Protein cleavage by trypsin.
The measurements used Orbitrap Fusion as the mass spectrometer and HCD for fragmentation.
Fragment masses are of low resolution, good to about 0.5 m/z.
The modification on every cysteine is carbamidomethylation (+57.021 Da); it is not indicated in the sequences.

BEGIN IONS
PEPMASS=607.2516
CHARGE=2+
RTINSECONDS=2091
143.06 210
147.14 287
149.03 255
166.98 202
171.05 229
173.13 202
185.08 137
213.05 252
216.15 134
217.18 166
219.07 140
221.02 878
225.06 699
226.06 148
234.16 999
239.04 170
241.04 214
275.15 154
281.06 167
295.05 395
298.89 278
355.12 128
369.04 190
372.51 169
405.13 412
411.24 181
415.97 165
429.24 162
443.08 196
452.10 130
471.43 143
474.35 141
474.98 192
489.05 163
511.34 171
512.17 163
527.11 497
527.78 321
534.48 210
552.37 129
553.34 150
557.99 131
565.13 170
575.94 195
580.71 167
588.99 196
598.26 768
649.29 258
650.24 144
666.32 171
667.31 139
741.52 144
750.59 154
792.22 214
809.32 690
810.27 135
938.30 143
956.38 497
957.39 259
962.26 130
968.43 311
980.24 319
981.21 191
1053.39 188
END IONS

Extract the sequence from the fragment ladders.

The precursor ion at m/z 607.2516 carries charge 2+, so its neutral mass is 1212.489 Da.

y ions in order from the C-terminus, measured from water plus a proton (19.018):
y1 147.14: +128.12 = K/Q
y2 234.16: +87.02 = S
y? 649.29: +415.13 = a gap, left open
y? 809.32: +160.03 = C(+57.02)
y? 956.38: +147.06 = F
y? 1053.39: +97.01 = P
From the final y ion to the whole peptide (MH+): 160.11 = C(+57.02)

b series read N-terminus first; origin at a proton (1.007):
b? 405.13: +404.12 = a gap, left open
b? 565.13: +160.00 = C(+57.02)
b? 980.24: +415.11 = a gap, left open
MH+ - H2O - last b ion: 215.25 = a mass that would fit K/Q + S, or N + T

That gives CPFC<gap 415.11>S(K/Q); these steps do not settle the rest.

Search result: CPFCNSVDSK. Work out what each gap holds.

NSVD accounts for the 415.11 gap (calc. 415.170).
Peptide mass: 1212.490 Da (calculated).

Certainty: 99%
Annotation: y2 at 234.16; p-H2O++ at 598.26; y7 at 809.32; y8 at 956.38; y9++ at 527.11; b3 at 405.13; b8 at 980.24; y1 at 147.14; y8 iso1 at 957.39; y6 at 649.29; b8 iso1 at 981.21; y9 at 1053.39; b4 at 565.13; y6 iso1 at 650.24; y7 iso1 at 810.27; y2-H2O at 216.15; b8-H2O at 962.26